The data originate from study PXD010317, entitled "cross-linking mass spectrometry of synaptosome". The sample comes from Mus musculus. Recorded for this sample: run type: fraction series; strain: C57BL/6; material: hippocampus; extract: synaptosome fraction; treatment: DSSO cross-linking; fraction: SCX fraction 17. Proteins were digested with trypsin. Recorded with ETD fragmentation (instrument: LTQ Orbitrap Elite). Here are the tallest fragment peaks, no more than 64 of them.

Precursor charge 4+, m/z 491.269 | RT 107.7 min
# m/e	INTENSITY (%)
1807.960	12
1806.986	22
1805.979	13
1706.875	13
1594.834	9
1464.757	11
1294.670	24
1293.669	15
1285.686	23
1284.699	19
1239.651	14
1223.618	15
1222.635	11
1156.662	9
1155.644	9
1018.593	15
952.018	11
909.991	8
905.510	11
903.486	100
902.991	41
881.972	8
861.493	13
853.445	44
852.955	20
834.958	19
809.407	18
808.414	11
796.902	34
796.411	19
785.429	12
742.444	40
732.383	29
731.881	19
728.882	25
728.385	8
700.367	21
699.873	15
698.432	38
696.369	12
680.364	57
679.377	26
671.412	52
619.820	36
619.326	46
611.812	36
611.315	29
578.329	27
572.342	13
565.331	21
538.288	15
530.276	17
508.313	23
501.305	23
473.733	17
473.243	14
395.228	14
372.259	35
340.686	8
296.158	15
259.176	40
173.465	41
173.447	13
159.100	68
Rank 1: QILEAVAYLHENGIVHR
Estimated confidence: high, 99%
Modified residues: none
Cleavages seen: 15 of 16
Protein: Calcium/calmodulin-dependent protein kinase type IV (Camk4, P08414)
Measured neutral mass: 1961.047 Da
Fragment assignments: 159.100 z1+ | 296.158 z2+ | 395.228 z3+ | 508.313 z4+ | 565.331 z5+ | 679.377 z6+ | 808.414 z7+ | 473.243 z8++ | 611.315 z10++ | 696.369 z12++ | 731.881 z13++ | 796.411 z14++ | 852.955 z15++ | 259.176 c2+ | 372.259 c3+ | 501.305 c4+ | 572.342 c5+ | 671.412 c6+ | 742.444 c7+ | 905.510 c8+ | 1018.593 c9+ | 1155.644 c10+ | 578.329 c10++ | 1284.699 c11+ | 699.873 c12++ | 728.385 c13++ | 902.991 c16++ | 1222.635 z10+H+ | 1293.669 z11+H+ | 611.812 z10++ iso1 | 732.383 z13++ iso1